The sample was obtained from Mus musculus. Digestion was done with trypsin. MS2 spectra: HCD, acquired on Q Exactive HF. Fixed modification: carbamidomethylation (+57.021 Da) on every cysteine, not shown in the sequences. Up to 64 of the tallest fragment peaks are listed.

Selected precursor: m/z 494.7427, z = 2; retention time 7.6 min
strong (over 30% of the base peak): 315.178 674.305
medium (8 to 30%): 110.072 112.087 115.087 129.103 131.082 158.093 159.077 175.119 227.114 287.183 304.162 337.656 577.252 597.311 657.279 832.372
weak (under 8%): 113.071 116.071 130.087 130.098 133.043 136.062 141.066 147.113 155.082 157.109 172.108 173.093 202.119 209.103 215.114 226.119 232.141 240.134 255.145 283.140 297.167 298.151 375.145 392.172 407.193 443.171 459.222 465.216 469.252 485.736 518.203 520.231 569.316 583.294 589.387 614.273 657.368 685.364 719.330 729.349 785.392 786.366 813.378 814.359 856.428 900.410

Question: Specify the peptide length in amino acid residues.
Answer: Length: 9 residues.

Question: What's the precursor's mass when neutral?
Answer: Computed: 987.471 Da. Method: (m/z − 1.00728) × 2.

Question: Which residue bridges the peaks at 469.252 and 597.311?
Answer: The step is 128.059; glutamine (Q) has residue mass 128.059 and matches it.

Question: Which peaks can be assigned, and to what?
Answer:
mz,ion
175.12,y1 +R
232.14,y2 +G
392.17,y3 +C
520.23,y4 +Q
577.25,y5 +G
674.31,y6 +P
337.66,y6²⁺
459.22,y8²⁺ +SR
159.08,b2 +AS
315.18,b3 +R
469.25,b5 +PG
597.31,b6 +Q
814.36,b8 +CG
157.11,y1-H2O
158.09,y1-NH3
215.11,y2-NH3
375.15,y3-NH3
657.28,y6-NH3
813.38,y7-NH3
407.19,y7-NH3²⁺
900.41,y8-NH3
141.07,b2-H2O
297.17,b3-H2O
298.15,b3-NH3
131.08,a2
287.18,a3
569.32,a6
786.37,a8
485.74,p-H2O²⁺
155.08,internal PG
283.14,internal PGQ
443.17,internal PGQC
112.09,Imm-R-NH3
133.04,Imm-C(cam)

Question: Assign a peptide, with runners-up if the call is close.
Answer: {"ASRPGQCGR": 0.99}

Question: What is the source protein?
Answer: Small ribosomal subunit protein eS8 (Rps8, P62242), residues 176 to 184.